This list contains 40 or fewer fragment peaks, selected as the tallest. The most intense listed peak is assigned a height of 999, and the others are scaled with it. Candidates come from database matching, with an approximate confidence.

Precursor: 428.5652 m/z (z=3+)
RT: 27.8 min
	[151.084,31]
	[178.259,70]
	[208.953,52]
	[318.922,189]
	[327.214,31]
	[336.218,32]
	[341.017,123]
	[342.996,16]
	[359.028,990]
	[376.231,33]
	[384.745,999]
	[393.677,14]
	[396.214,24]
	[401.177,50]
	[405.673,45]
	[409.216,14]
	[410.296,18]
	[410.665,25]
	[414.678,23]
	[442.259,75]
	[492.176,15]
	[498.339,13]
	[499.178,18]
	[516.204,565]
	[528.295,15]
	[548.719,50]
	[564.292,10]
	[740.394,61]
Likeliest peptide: REDDNRILRP (90%)
Monoisotopic mass: 1282.6742 Da | Precursor error: -0.3 ppm | Bond coverage: 4 of 9 | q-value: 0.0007 | Protein: Splicing factor 1 (SF1, Q15637) | Residues: 255-264 | Protein's organism: Homo sapiens | Order not shown by the fragments: E2-D3, N5-R6, I7-P10
Fragment matches:
  384.745 y6++
  516.204 b4+
  442.259 y7++
  401.177 b3+
  376.231 y6-NH3++
  499.178 b4-NH3+
  393.677 b6++
  498.339 y4+
  564.292 y9++

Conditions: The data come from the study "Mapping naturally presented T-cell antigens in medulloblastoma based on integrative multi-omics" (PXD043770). Biological source: Homo sapiens. Experimental condition: material: brain tumor tissue; clinical group: medulloblastoma; extract: HLA class I immunoprecipitation (W6/32). No protease digestion was performed before the peptides were measured. Spectra were recorded on Orbitrap Fusion Lumos using CID fragmentation.